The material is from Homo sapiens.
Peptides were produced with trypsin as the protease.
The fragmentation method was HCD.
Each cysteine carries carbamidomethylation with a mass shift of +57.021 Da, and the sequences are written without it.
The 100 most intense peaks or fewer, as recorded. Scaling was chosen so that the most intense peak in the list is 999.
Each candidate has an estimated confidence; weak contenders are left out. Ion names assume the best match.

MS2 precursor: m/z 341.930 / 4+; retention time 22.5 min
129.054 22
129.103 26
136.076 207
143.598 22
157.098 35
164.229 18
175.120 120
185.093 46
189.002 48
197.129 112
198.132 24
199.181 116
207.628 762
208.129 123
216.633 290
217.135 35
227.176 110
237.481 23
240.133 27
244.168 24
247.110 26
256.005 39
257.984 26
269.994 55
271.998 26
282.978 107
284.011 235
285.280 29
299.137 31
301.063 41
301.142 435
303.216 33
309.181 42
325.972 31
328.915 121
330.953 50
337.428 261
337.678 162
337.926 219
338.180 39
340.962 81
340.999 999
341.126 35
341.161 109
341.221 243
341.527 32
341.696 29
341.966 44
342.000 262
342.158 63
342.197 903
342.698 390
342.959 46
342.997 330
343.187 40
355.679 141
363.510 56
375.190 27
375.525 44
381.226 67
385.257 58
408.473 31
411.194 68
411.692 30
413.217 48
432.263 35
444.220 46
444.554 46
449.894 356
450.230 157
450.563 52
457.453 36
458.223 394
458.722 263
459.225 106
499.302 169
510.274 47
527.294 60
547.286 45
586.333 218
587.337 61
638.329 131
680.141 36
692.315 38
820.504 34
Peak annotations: y1 +R = 175.120 | y2 +K = 303.216 | y3 +E = 432.263 | y3^2+ = 216.633 | y4 +D = 547.286 | y5^2+ +Y = 355.679 | y8^3+ +REQ = 375.190 | b4 = 527.294 | y2-17^2+ = 143.598 | y3-18^2+ = 207.628 | y6-17^2+ = 411.194 | b3-17 = 381.226 | b4-17 = 510.274 | b5-17 = 638.329 | b7-18^2+ = 458.223 | a4 = 499.302 | precursor-18^4+ = 337.428 | precursor-17^4+ = 337.678 | immonium Y = 136.076 | y3-18^2+ M+1 = 208.129 | y3^2+ M+1 = 217.135 | precursor-17^4+ M+1 = 337.926 | precursor-17^4+ M+2 = 338.180 | y6-17^2+ M+1 = 411.692 | b7-18^2+ M+1 = 458.722 | b7-18^2+ M+2 = 459.225
First choice: QLREQYDEKR
Chance of being right: 99%
Modified residues: none | Elemental formula: C57H93N19O20 | Calculated mass: 1363.6844 Da | Backbone bonds with an ion: 7 of 9 | Protein's organism: Homo sapiens | Observed mass: 1363.691 Da | Residues whose order the peaks leave open: Q1-L2, R3-E4